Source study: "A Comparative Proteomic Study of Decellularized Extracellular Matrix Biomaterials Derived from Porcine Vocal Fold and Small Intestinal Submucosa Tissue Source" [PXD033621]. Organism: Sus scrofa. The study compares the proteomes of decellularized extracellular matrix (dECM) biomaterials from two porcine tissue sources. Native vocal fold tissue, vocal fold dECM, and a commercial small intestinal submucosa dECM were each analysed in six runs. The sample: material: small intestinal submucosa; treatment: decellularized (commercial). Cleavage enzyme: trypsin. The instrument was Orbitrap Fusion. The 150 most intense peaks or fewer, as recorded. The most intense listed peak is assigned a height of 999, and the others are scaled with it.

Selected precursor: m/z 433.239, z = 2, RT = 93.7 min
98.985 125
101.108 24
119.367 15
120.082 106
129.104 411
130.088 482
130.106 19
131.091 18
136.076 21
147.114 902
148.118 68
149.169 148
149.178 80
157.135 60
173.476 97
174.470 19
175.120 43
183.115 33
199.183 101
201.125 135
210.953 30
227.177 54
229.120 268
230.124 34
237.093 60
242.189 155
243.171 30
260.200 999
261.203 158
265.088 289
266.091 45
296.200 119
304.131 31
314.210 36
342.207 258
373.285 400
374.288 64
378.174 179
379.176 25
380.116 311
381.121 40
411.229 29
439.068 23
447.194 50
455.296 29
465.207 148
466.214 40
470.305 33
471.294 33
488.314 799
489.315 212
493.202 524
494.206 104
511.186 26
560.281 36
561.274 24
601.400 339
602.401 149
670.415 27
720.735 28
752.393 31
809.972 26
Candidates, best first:
#1 IC(+47.98)LDILK | 0.85
Modified residues: trioxidation on C2 | Chemical formula: C37H68N8O13S | Calculated mass: 864.4627 Da | Explained intensity: 86% | Backbone bonds with an ion: 6 of 6 | Precursor neutral mass: 864.463 Da
Ion assignments: 101.108: K immonium, 129.104: y1-H2O, 130.088: y1-NH3, 130.106: y1-H2O iso1, 131.091: y1-NH3 iso1, 147.114: y1, 148.118: y1 iso1, 199.183: internal IL-CO, 201.125: internal LD-CO, 227.177: internal IL, 229.120: internal LD, 230.124: internal LD iso1, 237.093: a2, 242.189: y2-H2O, 243.171: y2-NH3, 260.200: y2, 261.203: y2 iso1, 265.088: b2, 266.091: b2 iso1, 342.207: internal LDI, 373.285: y3, 374.288: y3 iso1, 378.174: b3, 379.176: b3 iso1, 380.116: internal C(+47.98)LD, 381.121: internal C(+47.98)LD iso1, 465.207: a4, 466.214: a4 iso1, 470.305: y4-H2O, 488.314: y4, 489.315: y4 iso1, 493.202: b4, 494.206: b4 iso1, 601.400: y5, 602.401: y5 iso1, 752.393: y6